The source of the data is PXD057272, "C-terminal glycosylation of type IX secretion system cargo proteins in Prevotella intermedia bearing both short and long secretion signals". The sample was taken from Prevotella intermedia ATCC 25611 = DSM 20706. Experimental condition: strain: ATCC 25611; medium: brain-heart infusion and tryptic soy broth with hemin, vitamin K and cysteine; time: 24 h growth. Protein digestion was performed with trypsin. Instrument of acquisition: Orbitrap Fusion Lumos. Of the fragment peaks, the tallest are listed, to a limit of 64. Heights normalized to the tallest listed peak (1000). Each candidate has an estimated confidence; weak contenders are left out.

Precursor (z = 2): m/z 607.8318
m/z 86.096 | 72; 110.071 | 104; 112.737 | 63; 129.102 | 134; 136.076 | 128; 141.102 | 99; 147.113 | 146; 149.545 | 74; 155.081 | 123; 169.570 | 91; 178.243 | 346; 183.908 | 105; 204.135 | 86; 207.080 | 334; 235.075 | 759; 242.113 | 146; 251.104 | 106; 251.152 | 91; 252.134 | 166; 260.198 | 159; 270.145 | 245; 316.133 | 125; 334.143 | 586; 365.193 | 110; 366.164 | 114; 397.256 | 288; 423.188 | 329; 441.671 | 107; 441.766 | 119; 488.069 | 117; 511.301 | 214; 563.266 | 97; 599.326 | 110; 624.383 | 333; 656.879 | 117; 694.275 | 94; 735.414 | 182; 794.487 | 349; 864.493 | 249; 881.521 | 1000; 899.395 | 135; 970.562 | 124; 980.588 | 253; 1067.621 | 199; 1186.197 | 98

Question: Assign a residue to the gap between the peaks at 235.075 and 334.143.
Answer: The residue mass of valine (V) is 99.068, which matches the gap of 99.068.

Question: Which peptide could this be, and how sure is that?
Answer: M[+15.9949]SVSGIINHLK
Estimated confidence: very high, 99%

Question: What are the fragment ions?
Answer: 147.113 y1 +K; 260.198 y2 +L; 397.256 y3 +H; 511.301 y4 +N; 624.383 y5 +I; 794.487 y7 +GI; 881.521 y8 +S; 980.588 y9 +V; 1067.621 y10 +S; 235.075 b2 +M[+15.9949]S; 334.143 b3 +V; 129.102 y1-H2O; 864.493 y8-NH3; 270.145 b3-CH4SO; 316.133 b3-H2O; 207.080 a2; 251.152 int. HL; 365.193 int. INH; 86.096 immonium L/I; 110.071 immonium H